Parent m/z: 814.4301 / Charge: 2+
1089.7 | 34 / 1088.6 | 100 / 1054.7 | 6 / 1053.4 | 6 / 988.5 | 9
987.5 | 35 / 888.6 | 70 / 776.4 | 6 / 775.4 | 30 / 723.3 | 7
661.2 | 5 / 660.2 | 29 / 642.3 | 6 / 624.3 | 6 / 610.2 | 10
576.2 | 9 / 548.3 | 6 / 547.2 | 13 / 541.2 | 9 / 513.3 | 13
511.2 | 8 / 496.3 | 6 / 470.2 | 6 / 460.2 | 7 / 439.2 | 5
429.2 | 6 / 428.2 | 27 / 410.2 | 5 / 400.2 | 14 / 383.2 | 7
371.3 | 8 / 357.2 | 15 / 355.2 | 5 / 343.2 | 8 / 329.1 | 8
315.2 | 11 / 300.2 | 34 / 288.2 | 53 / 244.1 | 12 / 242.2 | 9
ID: (-17.03)-QIVDHFSGVSPLFAK
Match confidence: highly likely
Alternatives: none in contention
Modifications: cyclisation to pyroglutamate on the N-terminus
Formula: C77H114N18O21
Error: +3.1 ppm
Share of listed intensity explained: 5%
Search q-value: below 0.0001
Measured neutral mass: 1626.846 Da
Order not fixed by the main ion series: Q1-D4, S7-S10, P11-K15
Assignments: 439.2 = b4 | 460.2 = y4-H2O | 576.2 = b5 | 723.3 = b6 | 1053.4 = b10

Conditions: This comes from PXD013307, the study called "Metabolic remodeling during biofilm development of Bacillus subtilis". The biological material was derived from Bacillus subtilis subsp. subtilis NCIB 3610 = ATCC 6051 = DSM 10. Recorded for this sample: strain: NCIB 3610; material: pellicle biofilm cells; time: 28 h. Digestion protease: trypsin. How were the ions fragmented? By HCD. Fragment m/z values are accurate only to about 0.5.